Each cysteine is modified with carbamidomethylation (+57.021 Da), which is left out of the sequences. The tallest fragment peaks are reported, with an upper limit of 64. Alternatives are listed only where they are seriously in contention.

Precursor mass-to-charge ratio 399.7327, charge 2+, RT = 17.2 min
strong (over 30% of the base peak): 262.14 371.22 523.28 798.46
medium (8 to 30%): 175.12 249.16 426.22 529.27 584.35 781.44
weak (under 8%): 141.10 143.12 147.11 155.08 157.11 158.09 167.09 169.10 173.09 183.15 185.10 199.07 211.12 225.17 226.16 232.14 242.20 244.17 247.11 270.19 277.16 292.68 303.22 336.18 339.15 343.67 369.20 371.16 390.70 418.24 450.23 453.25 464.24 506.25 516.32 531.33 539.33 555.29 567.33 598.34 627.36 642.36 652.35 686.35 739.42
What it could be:
1) RIPAEGR (90%)
Chemical formula: C33H59N13O10
Share of listed intensity explained: 36%
Bond coverage: 4 of 6
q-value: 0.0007
Protein: Glyoxylate reductase/hydroxypyruvate reductase (GRHPR, Q9UBQ7)
Protein positions: 14-20
Species: Homo sapiens
Precursor neutral mass: 797.451 Da
Order taken from the database: P3-E5
Peak assignments:
157.11 y_1-H2O
158.09 y_1-NH3
175.12 y_1
232.14 y_2
242.20 a_2
270.19 b_2
529.27 y_5
567.33 b_5
642.36 y_6
798.46 precursor

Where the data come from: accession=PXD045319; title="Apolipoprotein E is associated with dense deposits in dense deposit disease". Origin (species): Homo sapiens. The sample: material: laser-microdissected glomeruli (FFPE kidney biopsy); clinical group: C3 glomerulonephritis. The proteins underwent trypsin digestion.